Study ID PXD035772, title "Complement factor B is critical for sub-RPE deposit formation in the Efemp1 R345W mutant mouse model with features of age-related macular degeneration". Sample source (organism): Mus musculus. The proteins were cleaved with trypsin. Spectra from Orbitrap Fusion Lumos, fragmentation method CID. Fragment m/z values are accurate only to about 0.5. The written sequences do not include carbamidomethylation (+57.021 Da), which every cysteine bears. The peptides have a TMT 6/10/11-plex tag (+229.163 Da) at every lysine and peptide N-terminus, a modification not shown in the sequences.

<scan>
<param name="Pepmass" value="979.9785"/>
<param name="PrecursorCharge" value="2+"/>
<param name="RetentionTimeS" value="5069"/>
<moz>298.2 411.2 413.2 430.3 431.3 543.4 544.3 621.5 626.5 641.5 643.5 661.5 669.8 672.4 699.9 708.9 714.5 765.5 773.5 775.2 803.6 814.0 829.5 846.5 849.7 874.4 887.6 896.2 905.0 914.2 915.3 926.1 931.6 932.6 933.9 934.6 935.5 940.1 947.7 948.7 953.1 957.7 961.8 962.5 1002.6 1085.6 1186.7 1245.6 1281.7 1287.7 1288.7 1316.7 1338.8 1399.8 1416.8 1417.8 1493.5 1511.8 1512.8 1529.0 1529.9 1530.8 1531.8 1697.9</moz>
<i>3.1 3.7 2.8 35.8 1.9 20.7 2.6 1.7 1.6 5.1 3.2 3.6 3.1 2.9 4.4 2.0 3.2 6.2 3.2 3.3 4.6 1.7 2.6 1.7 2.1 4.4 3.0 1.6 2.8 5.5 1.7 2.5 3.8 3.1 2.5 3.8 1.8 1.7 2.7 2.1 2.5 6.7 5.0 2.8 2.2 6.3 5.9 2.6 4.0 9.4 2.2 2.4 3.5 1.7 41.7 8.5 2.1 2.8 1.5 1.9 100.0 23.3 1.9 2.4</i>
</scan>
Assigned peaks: 411.2 -> b2-H2O, 413.2 -> y4-NH3, 430.3 -> y4, 431.3 -> y4 13C, 543.4 -> y5, 544.3 -> b3, 626.5 -> b4-NH3, 643.5 -> b4, 672.4 -> y6, 714.5 -> b5, 773.5 -> y7, 829.5 -> b6, 874.4 -> y8, 957.7 -> b7, 1002.6 -> y9, 1085.6 -> b8, 1186.7 -> b9, 1245.6 -> y11, 1287.7 -> b10, 1288.7 -> b10 13C, 1316.7 -> y12, 1399.8 -> b11-NH3, 1416.8 -> b11, 1417.8 -> b11 13C, 1511.8 -> b12-H2O, 1529.9 -> b12, 1530.8 -> y14, 1531.8 -> y14 13C, 1697.9 -> b14
Leading candidate: QADVADQQTTELPAEN [98%]
Molecular formula: C78[13C]4H132N21[15N]O33
Calculated mass: 1957.9432 Da
Precursor error: -0.4 ppm
Backbone bonds with an ion: 12 of 15
Source protein: Non-histone chromosomal protein HMG-14 (Hmgn1, P18608)
Position in protein: 62-77
Protein's organism: Mus musculus
Peptide ends: one end was not made by the enzyme